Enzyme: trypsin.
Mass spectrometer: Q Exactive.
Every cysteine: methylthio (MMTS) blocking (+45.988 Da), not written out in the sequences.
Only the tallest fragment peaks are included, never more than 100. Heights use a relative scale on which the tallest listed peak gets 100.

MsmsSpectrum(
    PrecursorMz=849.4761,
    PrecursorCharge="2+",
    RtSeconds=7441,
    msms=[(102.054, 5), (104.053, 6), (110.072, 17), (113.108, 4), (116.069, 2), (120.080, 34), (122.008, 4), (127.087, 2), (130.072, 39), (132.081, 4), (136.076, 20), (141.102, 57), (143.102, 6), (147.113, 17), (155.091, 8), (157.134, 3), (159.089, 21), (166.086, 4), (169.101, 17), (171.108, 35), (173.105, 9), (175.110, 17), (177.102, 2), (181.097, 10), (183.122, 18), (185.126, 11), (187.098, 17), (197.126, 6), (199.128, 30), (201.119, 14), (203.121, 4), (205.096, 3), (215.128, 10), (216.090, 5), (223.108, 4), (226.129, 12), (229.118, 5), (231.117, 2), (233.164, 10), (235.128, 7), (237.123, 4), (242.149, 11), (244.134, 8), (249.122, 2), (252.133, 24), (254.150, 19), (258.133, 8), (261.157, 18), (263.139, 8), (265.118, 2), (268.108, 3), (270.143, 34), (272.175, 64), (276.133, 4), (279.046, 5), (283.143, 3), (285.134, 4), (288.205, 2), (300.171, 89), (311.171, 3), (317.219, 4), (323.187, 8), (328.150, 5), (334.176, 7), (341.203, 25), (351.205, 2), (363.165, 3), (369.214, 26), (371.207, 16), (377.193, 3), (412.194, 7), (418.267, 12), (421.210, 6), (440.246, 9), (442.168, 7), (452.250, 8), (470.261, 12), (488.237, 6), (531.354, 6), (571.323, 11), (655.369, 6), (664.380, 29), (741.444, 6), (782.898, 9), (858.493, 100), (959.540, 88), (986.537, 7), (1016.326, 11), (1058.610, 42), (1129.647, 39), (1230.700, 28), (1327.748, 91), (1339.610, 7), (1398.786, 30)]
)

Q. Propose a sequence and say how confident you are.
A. IWAPTAVTPTELTGLK
Match probability: 99%

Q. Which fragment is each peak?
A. 147.113 = y1; 317.219 = y3; 418.267 = y4; 531.354 = y5; 858.493 = y8; 959.540 = y9; 1058.610 = y10; 1129.647 = y11; 1230.700 = y12; 1327.748 = y13; 664.380 = y13++; 1398.786 = y14; 300.171 = b2; 371.207 = b3; 655.369 = y13-H2O++; 272.175 = a2; 252.133 = internal APT-H2O; 270.143 = internal APT; 328.150 = internal PTE; 369.214 = internal PTAV; 470.261 = internal PTAVT; 102.054 = imm(E); 159.089 = imm(W)

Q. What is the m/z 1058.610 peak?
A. The m/z 1058.610 peak is y10, meaning the last 10 residues (VTPTELTGLK), charge 1+.

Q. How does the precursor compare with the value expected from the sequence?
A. The computed m/z is 849.4773; the error is therefore -1.4 ppm.